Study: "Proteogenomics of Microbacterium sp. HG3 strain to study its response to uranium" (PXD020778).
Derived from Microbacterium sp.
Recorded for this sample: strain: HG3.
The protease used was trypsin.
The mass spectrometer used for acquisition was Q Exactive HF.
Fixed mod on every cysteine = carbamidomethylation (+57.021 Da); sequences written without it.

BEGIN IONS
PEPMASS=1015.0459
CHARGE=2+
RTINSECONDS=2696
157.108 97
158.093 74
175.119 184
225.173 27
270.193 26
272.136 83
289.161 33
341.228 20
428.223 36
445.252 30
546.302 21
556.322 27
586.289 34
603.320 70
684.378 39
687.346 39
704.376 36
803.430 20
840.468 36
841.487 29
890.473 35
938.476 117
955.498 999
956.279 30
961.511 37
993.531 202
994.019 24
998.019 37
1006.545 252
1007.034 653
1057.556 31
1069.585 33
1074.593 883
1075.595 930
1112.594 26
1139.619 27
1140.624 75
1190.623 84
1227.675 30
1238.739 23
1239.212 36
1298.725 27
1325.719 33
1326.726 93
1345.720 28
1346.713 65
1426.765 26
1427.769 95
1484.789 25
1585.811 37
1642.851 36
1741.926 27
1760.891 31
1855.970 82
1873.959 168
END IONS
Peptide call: RLASQQGVDLASVTGTGVGGR (very strong)
Mods: none | Formula: C83H145N29O30 | Calculated monoisotopic mass: 2028.0712 Da | Bond coverage: 15 of 20 | Neutral mass: 2028.077 Da
Fragment ions: {"y1": 175.12, "y3": 289.16, "y5": 445.25, "y6": 546.30, "y7": 603.32, "y8": 704.38, "y9": 803.43, "y10": 890.47, "y11": 961.51, "y12": 1074.59, "y15": 1345.72, "b2": 270.19, "b3": 341.23, "b5": 556.32, "b6": 684.38, "b8": 840.47, "b9": 955.50, "b11": 1139.62, "b13": 1325.72, "b14": 1426.77, "y1-18": 157.11, "y1-17": 158.09, "y3-17": 272.14, "y5-17": 428.22, "y7-17": 586.29, "y8-17": 687.35, "y12-17": 1057.56, "y20-17": 1855.97, "b9-17": 938.48, "parent-17(2+)": 1006.55, "y12 13C": 1075.60}